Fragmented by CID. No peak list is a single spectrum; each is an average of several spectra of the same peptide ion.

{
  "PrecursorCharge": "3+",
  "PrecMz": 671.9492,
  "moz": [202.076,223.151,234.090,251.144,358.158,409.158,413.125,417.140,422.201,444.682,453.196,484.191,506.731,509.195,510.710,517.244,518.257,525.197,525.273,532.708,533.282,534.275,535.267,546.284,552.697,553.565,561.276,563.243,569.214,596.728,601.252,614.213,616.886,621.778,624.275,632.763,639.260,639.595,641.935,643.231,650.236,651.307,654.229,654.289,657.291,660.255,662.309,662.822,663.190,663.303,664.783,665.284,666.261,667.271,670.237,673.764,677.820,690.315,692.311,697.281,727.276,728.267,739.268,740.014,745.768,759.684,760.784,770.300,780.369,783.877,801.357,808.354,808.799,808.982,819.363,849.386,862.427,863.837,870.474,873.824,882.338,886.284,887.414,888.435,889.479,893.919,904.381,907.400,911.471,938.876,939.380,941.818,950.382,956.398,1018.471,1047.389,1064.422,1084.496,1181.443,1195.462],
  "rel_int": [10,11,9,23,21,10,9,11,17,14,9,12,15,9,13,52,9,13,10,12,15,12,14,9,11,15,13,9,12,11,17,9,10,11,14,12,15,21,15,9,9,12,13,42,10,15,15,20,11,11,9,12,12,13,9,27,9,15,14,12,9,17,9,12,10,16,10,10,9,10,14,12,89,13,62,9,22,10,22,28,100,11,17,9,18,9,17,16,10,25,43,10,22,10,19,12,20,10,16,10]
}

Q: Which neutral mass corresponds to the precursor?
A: The calculation (m/z − 1.00728) × 3 returns 2012.826 Da.

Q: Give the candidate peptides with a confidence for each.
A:
  HLFYEEMC[Carbamidomethyl]SYHNNNR: 99%

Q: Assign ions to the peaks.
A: 223.15 [a(2)], 251.14 [b(2)], 517.24 [y(4)], 532.71 [y(8)++], 533.28 [a(4)], 561.28 [b(4)], 569.21 [FYEE internal], 654.23 [y(10)-NH3++], 654.29 [y(5)], 666.26 [prec-NH3+++], 690.32 [b(5)], 727.28 [y(11)++], 801.36 [b(6)-H2O], 808.80 [y(12)++], 819.36 [b(6)], 873.82 [y(13)-NH3++], 882.34 [y(13)++], 904.38 [y(7)], 938.88 [y(14)++], 939.38 [y(14)++ 13C], 950.38 [b(7)], 1047.39 [y(8)-NH3], 1064.42 [y(8)], 1195.46 [y(9)]

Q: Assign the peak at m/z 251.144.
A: The peak at m/z 251.144 is assigned to b(2), which represents the first 2 residues (HL), charge 1+.

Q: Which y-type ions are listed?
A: y4, y5, y7, y8, y9, y11, y12, y13 and y14.

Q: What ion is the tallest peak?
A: The annotation at m/z 882.338 is y(13)++, which stands for the last 13 residues (FYEEMCSYHNNNR), charge 2+.

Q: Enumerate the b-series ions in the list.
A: b2, b4, b5, b6 and b7.